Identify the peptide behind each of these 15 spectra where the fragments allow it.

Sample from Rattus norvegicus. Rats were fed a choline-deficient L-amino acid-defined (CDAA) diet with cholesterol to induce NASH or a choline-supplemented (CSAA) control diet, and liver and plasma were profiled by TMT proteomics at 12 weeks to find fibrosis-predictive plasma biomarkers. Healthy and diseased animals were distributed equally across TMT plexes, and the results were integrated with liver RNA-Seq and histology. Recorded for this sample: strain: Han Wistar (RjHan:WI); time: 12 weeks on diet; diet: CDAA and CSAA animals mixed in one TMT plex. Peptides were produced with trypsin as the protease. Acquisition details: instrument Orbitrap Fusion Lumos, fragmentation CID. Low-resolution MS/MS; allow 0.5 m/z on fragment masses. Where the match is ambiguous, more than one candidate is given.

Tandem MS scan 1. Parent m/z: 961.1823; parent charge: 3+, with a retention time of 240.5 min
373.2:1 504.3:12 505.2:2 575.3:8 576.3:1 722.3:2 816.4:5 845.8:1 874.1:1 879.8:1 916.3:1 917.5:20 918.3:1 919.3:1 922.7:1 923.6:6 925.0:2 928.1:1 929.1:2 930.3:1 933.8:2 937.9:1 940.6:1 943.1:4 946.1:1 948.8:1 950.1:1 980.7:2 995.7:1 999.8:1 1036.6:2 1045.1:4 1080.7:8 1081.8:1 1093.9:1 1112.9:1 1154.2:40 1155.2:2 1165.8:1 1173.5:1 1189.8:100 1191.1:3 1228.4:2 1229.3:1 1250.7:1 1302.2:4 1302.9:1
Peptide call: [+229.1629]-AGLSLK[+229.1629]DM[+15.9949]DLIDVNEAFAPQFL, 0.90
Calculated monoisotopic mass: 2880.5349 Da
Error: -3.4 ppm
Intensity explained: 81%
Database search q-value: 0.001
Observed mass: 2880.525 Da
Termini: one end was not made by the enzyme
Peak assignments:
  504.3 y4+
  575.3 y5+
  722.3 y6+
  1250.7 y11+
  816.4 b11++
  923.6 b13++
  1045.1 b15++
  1080.7 b16++
  1154.2 b17++
  1189.8 b18++
  1302.2 b20++
  917.5 b21+++
  505.2 y4+ M+1
  576.3 y5+ M+1

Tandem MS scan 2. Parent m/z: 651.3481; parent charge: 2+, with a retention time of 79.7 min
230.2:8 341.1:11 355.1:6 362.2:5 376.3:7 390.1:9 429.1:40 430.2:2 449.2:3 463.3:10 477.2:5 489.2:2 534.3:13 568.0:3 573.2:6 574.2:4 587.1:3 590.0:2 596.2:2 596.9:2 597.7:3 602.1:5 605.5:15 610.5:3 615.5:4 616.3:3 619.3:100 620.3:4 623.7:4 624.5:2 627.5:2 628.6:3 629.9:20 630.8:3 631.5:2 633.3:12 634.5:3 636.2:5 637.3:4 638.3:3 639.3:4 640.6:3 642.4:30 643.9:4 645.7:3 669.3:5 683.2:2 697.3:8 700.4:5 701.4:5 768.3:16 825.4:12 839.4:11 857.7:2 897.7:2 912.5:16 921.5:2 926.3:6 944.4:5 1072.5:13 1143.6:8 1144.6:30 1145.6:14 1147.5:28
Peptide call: [+229.1629]-C[+57.0215]SGYAASK[+229.1629], 0.99
Calculated monoisotopic mass: 1300.6851 Da
Error: -2.7 ppm
Intensity explained: 28%
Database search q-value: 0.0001
Observed mass: 1300.682 Da
Termini: one end was not made by the enzyme
Peak assignments:
  463.3 y2+
  605.5 y4+
  825.4 y6+
  912.5 y7+
  390.1 b1+
  477.2 b2+
  697.3 b4+
  768.3 b5+
  839.4 b6+
  926.3 b7+
  362.2 a1+
  449.2 a2+
  669.3 a4+
  534.3 y3+ or b3+
  642.4 parent-H2O++

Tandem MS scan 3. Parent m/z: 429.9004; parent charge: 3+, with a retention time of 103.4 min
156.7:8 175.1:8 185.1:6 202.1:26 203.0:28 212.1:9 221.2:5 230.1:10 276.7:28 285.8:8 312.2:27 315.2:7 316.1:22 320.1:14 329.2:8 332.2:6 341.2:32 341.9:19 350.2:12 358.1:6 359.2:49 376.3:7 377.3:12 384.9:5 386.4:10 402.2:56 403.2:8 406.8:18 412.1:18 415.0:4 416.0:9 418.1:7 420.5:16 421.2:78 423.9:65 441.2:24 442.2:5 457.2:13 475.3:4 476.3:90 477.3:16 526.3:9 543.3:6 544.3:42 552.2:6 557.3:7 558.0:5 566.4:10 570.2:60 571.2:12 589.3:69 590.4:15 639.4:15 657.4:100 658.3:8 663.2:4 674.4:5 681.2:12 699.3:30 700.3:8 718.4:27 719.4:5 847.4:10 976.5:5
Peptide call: [+229.1629]-FVLEEEHR, 0.99
Calculated monoisotopic mass: 1286.6822 Da
Error: -2.2 ppm
Intensity explained: 46%
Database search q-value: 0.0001
Observed mass: 1286.679 Da
Termini: one end was not made by the enzyme
Peak assignments:
  175.1 y1+
  312.2 y2+
  156.7 y2++
  441.2 y3+
  221.2 y3++
  570.2 y4+
  285.8 y4++
  699.3 y5+
  350.2 y5++
  406.8 y6++
  476.3 b2+
  589.3 b3+
  718.4 b4+
  847.4 b5+
  976.5 b6+
  557.3 b7++
  552.2 y4-H2O+
  276.7 y4-H2O++
  681.2 y5-H2O+
  423.9 parent-H2O+++
  442.2 y3+ M+1
  477.3 b2+ M+1
  571.2 y4+ M+1
  590.4 b3+ M+1
  700.3 y5+ M+1
  719.4 b4+ M+1

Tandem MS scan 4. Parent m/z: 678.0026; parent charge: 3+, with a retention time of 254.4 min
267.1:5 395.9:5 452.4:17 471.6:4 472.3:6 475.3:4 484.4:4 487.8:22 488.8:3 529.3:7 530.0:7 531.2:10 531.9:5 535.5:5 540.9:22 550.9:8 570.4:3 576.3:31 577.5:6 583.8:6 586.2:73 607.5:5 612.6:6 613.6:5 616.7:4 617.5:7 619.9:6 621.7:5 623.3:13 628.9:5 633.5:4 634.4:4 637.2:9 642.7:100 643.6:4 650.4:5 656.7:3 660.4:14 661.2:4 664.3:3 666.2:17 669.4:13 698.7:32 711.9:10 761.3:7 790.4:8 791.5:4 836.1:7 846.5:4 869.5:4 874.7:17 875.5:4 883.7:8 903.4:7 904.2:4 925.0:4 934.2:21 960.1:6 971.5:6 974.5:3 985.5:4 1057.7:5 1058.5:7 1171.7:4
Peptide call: [+229.1629]-DLFNAIASGNYPSWTF, 0.90
Calculated monoisotopic mass: 2030.9941 Da
Error: -4.0 ppm
Intensity explained: 28%
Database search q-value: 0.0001
Observed mass: 2030.986 Da
Termini: one end was not made by the enzyme
Peak assignments:
  267.1 y2+
  637.2 y5+
  971.5 y8+
  1058.5 y9+
  903.4 b6+
  452.4 b6++
  974.5 b7+
  487.8 b7++
  531.2 b8++
  698.7 b11++
  883.7 b14++
  934.2 b15++
  550.9 b9-H2O++
  874.7 b14-H2O++
  790.4 b5+ or b13++
  904.2 b6+ M+1

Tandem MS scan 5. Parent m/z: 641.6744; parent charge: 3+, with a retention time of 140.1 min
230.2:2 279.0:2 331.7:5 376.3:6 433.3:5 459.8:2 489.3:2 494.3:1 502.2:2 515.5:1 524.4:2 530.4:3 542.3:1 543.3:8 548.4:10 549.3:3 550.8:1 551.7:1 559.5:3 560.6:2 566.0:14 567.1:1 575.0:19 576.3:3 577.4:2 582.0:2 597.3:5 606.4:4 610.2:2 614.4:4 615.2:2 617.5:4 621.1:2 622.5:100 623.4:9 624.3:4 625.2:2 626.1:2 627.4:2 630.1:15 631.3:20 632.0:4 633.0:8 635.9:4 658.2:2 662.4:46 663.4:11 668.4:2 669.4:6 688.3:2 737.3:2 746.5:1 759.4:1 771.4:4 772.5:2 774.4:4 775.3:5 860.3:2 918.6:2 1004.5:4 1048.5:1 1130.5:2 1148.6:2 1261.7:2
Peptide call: [+229.1629]-DEIAIM[+15.9949]ETINN[+0.9840]GK[+229.1629], 0.99
Calculated monoisotopic mass: 1922.0072 Da
Error: -3.0 ppm
Intensity explained: 65%
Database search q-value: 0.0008
Observed mass: 1922.001 Da
Peak assignments:
  376.3 y1+
  433.3 y2+
  548.4 y3+
  662.4 y4+
  331.7 y4++
  658.2 b4+
  771.4 b5+
  524.4 b7++
  1148.6 b8+
  575.0 b8++
  1261.7 b9+
  631.3 b9++
  774.4 b12++
  566.0 b8-H2O++
  622.5 b9-H2O++
  559.5 a3+
  549.3 y3+ M+1
  663.4 y4+ M+1
  772.5 b5+ M+1

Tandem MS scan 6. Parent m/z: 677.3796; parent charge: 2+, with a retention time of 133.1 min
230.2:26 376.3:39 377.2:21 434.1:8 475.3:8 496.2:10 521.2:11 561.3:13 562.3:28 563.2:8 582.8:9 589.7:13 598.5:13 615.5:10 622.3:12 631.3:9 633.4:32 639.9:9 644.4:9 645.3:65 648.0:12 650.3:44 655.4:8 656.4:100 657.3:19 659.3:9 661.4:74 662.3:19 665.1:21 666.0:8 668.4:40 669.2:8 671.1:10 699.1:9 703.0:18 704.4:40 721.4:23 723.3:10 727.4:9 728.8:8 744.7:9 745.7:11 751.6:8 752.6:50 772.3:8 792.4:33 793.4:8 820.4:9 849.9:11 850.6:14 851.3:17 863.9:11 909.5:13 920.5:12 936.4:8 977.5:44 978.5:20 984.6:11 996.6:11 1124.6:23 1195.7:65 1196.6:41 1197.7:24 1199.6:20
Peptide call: [+229.1629]-FGSEAAWK[+229.1629], 0.99
Calculated monoisotopic mass: 1352.7494 Da
Error: -3.5 ppm
Intensity explained: 30%
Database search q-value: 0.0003
Observed mass: 1352.745 Da
Termini: one end was not made by the enzyme
Peak assignments:
  376.3 y1+
  562.3 y2+
  633.4 y3+
  704.4 y4+
  920.5 y6+
  977.5 y7+
  377.2 b1+
  434.1 b2+
  521.2 b3+
  650.3 b4+
  721.4 b5+
  792.4 b6+
  622.3 a4+
  668.4 parent-H2O++
  563.2 y2+ M+1
  793.4 b6+ M+1

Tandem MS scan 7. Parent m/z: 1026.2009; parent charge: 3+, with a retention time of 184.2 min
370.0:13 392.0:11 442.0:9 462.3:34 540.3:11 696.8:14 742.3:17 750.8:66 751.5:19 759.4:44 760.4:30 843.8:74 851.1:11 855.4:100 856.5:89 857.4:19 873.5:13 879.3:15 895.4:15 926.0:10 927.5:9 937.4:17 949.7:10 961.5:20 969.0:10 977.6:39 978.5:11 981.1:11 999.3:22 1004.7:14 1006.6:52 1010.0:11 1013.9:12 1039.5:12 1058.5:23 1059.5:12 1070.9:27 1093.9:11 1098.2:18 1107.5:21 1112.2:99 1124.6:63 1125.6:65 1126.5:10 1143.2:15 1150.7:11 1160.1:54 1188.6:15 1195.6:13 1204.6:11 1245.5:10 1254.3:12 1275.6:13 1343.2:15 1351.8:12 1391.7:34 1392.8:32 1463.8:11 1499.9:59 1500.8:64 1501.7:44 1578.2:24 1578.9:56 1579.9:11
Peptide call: [+229.1629]-LNANNVPATPVAWPSQEGQNPSLSSIR, 0.90
Calculated monoisotopic mass: 3075.5941 Da
Error: -4.3 ppm
Intensity explained: 44%
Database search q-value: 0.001
Observed mass: 3075.581 Da
Termini: one end was not made by the enzyme
Peak assignments:
  462.3 y4+
  759.4 y7+
  873.5 y8+
  1058.5 y10+
  1499.9 y14+
  750.8 y14++
  843.8 y15++
  879.3 y16++
  1275.6 y24++
  855.4 b6+
  1124.6 b9+
  1391.7 b12+
  1010.0 b17++
  1160.1 b20++
  1351.8 b24++
  1107.5 b9-NH3+
  1204.6 b10-NH3+
  1150.7 b20-H2O++
  1059.5 y10+ M+1
  1392.8 b12+ M+1
  1500.8 y14+ M+1

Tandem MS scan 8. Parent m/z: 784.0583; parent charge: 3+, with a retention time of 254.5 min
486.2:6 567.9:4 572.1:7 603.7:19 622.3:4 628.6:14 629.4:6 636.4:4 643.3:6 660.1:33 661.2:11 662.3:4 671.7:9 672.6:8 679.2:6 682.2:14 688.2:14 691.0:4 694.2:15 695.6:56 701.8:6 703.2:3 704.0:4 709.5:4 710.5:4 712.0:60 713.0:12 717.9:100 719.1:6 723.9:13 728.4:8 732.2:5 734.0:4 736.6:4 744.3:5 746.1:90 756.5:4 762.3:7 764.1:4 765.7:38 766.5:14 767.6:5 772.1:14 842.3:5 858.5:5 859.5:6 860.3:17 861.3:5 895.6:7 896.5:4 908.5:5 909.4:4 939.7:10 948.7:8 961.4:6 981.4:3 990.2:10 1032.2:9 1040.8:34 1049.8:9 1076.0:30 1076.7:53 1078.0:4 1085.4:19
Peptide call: [+229.1629]-LDTSVIFEALATGC[+57.0215]TSTTAY, 0.90
Calculated monoisotopic mass: 2349.1613 Da
Error: -3.5 ppm
Intensity explained: 42%
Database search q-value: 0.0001
Observed mass: 2349.153 Da
Termini: one end was not made by the enzyme
Peak assignments:
  643.3 y6+
  860.3 y8+
  961.4 y9+
  1032.2 y10+
  858.5 b6+
  660.1 b10++
  695.6 b11++
  746.1 b12++
  948.7 b16++
  1049.8 b18++
  1085.4 b19++
  765.7 b13-H2O++
  939.7 b16-H2O++
  990.2 b17-H2O++
  1040.8 b18-H2O++
  1076.0 b19-H2O++
  861.3 y8+ M+1

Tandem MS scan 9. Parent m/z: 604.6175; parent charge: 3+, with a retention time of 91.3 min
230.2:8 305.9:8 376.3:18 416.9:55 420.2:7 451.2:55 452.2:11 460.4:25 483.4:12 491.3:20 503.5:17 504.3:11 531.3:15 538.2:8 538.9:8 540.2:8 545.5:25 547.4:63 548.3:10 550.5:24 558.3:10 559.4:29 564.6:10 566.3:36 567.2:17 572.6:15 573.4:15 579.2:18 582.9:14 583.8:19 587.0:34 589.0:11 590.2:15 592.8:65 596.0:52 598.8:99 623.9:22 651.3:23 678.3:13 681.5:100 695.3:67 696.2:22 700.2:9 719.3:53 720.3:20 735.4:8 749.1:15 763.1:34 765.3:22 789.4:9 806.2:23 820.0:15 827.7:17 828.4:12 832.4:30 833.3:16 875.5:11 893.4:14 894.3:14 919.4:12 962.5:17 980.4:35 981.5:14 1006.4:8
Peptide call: [+229.1629]-IC[+57.0215]SESSSHEDYIR, 0.99
Calculated monoisotopic mass: 1810.8359 Da
Error: -2.9 ppm
Intensity explained: 57%
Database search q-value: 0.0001
Observed mass: 1810.831 Da
Termini: one end was not made by the enzyme
Peak assignments:
  451.2 y3+
  566.3 y4+
  695.3 y5+
  832.4 y6+
  416.9 y6++
  919.4 y7+
  460.4 y7++
  1006.4 y8+
  547.4 y9++
  735.4 y12++
  590.2 b3+
  719.3 b4+
  893.4 b6+
  980.4 b7+
  559.4 b8++
  623.9 b9++
  681.5 b10++
  763.1 b11++
  678.3 y5-NH3+
  598.8 parent-H2O+++
  452.2 y3+ M+1
  567.2 y4+ M+1
  696.2 y5+ M+1
  720.3 b4+ M+1
  833.3 y6+ M+1
  981.5 b7+ M+1

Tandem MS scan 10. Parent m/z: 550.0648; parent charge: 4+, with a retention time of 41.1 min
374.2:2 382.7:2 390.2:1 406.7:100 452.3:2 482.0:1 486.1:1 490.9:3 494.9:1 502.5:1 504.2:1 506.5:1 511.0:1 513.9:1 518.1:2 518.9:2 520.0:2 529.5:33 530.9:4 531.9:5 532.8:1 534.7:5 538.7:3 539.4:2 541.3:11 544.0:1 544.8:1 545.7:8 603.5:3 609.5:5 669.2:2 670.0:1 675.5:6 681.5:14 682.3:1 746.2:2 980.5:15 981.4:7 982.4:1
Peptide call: [+229.1629]-AK[+229.1629]SK[+229.1629]N[+0.9840]HTTHNQSR, 0.90
Calculated monoisotopic mass: 2196.2332 Da
Error: -1.4 ppm
Intensity explained: 16%
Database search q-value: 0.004
Observed mass: 2196.230 Da
Peak assignments:
  980.5 y8+
  490.9 y8++
  609.5 b5++
  603.5 b10+++
  545.7 parent-H2O++++
  981.4 y8+ M+1

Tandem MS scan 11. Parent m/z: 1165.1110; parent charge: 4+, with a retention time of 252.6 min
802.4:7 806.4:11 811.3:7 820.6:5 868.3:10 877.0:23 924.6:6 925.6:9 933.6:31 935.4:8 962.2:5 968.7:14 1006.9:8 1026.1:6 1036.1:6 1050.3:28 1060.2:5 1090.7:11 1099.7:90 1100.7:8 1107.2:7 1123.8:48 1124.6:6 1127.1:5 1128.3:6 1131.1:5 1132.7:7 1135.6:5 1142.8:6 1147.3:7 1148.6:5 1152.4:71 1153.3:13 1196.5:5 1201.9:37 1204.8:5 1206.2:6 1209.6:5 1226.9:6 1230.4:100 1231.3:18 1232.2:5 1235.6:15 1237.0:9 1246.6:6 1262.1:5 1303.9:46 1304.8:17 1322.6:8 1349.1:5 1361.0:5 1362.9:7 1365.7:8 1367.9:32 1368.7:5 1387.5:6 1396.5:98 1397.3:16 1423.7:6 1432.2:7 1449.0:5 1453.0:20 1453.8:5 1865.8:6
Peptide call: [+229.1629]-M[+15.9949]TEAQEDGQSTSELIGQFGVGFYSAFLVADK[+229.1629]VIVTSK[+229.1629] picked at isotope +1, 0.98
Calculated monoisotopic mass: 4655.4289 Da
Intensity explained: 71%
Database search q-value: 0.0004
Observed mass: 4656.415 Da (M+1 peak)
Peak assignments:
  968.7 y14++
  1123.8 y16++
  1152.4 y17++
  1201.9 y18++
  1230.4 y19++
  1303.9 y20++
  1367.9 y21++
  1396.5 y22++
  1453.0 y23++
  806.4 b5+
  935.4 b6+
  1235.6 b9+
  1322.6 b10+
  1423.7 b11+
  877.0 b14++
  1865.8 b15+
  933.6 b15++
  1099.7 b18++
  1128.3 b19++
  1206.2 b21++
  1050.3 y15++ or b7+
  1090.7 b18-H2O++ or b8-NH3+

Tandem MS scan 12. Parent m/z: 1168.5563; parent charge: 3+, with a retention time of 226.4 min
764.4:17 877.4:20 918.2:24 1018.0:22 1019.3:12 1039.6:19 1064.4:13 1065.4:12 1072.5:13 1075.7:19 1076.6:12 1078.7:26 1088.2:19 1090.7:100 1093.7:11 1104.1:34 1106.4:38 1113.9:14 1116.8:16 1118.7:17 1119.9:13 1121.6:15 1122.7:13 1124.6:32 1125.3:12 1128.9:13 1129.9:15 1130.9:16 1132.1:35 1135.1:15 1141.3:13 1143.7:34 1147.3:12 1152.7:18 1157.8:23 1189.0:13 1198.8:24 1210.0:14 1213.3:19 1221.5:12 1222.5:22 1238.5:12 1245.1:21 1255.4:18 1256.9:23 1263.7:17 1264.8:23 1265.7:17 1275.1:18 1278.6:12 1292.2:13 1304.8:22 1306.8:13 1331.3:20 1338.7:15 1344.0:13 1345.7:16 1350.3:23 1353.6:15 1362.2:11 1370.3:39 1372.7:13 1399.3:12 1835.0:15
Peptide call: [+229.1629]-TASPDGYDC[+57.0215]YFDNVGGEFSNTVILQM[+15.9949]K[+229.1629] picked at isotope +1, 0.60
Observed mass: 3502.647 Da (M+1 peak)
Peak assignments:
  764.4 y4+
  877.4 y5+
  1278.6 y9+
  1072.5 y17++
  918.2 b14++
  1039.6 b17++
  1370.3 b23++
  1104.1 b18-H2O++
  1304.8 b22-H2O++

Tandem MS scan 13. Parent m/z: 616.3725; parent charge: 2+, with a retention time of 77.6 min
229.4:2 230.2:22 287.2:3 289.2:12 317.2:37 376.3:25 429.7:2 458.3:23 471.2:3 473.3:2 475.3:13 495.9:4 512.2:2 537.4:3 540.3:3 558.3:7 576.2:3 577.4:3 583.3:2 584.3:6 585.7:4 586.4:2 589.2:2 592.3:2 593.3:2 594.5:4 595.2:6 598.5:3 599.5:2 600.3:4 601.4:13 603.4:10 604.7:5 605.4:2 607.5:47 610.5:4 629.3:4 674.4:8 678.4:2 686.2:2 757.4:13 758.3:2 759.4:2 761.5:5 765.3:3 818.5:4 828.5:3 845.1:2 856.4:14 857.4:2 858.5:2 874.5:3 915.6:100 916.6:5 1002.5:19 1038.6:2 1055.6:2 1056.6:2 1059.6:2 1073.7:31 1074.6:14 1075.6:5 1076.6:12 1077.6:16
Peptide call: [+229.1629]-SPGSAQVK[+229.1629], 0.99
Calculated monoisotopic mass: 1230.7338 Da
Error: -2.7 ppm
Intensity explained: 63%
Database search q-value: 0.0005
Observed mass: 1230.730 Da
Termini: one end was not made by the enzyme
Peak assignments:
  376.3 y1+
  475.3 y2+
  603.4 y3+
  674.4 y4+
  761.5 y5+
  818.5 y6+
  915.6 y7+
  317.2 b1+
  471.2 b3+
  558.3 b4+
  629.3 b5+
  757.4 b6+
  856.4 b7+
  586.4 y3-NH3+
  540.3 b4-H2O+
  289.2 a1+
  601.4 a5+
  828.5 a7+
  458.3 y2-NH3+ or y7++
  607.5 parent-H2O++
  758.3 b6+ M+1
  857.4 b7+ M+1
  916.6 y7+ M+1

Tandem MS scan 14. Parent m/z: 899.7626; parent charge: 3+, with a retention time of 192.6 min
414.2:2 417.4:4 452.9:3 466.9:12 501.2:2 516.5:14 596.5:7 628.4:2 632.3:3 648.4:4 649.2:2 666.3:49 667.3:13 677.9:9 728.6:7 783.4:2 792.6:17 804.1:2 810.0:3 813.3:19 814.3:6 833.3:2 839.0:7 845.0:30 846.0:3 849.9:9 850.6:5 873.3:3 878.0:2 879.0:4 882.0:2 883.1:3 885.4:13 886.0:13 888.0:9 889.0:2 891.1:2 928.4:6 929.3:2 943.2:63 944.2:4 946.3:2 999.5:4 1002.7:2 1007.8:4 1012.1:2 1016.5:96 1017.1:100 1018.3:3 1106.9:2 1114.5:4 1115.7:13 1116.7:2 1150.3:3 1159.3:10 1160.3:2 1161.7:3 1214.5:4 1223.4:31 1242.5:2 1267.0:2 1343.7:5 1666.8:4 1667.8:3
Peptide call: [+229.1629]-APHGLAGVVC[+57.0215]YTQDADFPTSQSF, 0.99
Calculated monoisotopic mass: 2696.2744 Da
Error: -3.1 ppm
Intensity explained: 64%
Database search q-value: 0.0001
Observed mass: 2696.266 Da
Termini: one end was not made by the enzyme
Peak assignments:
  666.3 y6+
  813.3 y7+
  928.4 y8+
  999.5 y9+
  1114.5 y10+
  1242.5 y11+
  1343.7 y12+
  1666.8 y14+
  833.3 b7+
  417.4 b7++
  466.9 b8++
  516.5 b9++
  596.5 b10++
  677.9 b11++
  728.6 b12++
  792.6 b13++
  849.9 b14++
  885.4 b15++
  943.2 b16++
  1016.5 b17++
  1115.7 b19++
  1159.3 b20++
  1223.4 b21++
  648.4 y6-H2O+
  649.2 y6-H2O+ M+1
  667.3 y6+ M+1
  814.3 y7+ M+1
  929.3 y8+ M+1
  1667.8 y14+ M+1

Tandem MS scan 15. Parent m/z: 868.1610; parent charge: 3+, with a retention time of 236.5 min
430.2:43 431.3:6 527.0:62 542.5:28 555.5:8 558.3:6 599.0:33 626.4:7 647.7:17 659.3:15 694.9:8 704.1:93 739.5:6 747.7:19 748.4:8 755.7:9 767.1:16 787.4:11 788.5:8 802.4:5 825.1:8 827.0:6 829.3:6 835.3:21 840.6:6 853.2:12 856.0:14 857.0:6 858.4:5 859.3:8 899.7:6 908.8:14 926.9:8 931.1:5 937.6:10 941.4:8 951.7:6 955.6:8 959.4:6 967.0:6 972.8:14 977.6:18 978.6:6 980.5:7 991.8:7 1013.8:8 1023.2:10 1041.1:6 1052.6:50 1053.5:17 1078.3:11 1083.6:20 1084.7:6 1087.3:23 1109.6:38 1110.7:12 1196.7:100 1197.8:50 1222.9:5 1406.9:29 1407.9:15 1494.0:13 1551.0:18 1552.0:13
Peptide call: [+229.1629]-LLGLLTNELPLSGPPAGATQPSAR, 0.99
Calculated monoisotopic mass: 2601.4693 Da
Error: -3.1 ppm
Intensity explained: 77%
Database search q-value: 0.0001
Observed mass: 2601.461 Da
Termini: one end was not made by the enzyme
Peak assignments:
  430.2 y4+
  558.3 y5+
  659.3 y6+
  787.4 y8+
  858.4 y9+
  955.6 y10+
  1052.6 y11+
  527.0 y11++
  1109.6 y12+
  555.5 y12++
  599.0 y13++
  704.1 y15++
  626.4 b4+
  739.5 b5+
  840.6 b6+
  1083.6 b8+
  542.5 b8++
  1196.7 b9+
  1406.9 b11+
  1494.0 b12+
  747.7 b12++
  1551.0 b13+
  908.8 b16++
  972.8 b18++
  1023.2 b19++
  1087.3 b20++
  767.1 b13-H2O++
  899.7 b16-H2O++
  1078.3 b20-H2O++
  431.3 y4+ M+1
  1053.5 y11+ M+1
  1084.7 b8+ M+1
  1110.7 y12+ M+1
  1197.8 b9+ M+1
  1407.9 b11+ M+1
  1552.0 b13+ M+1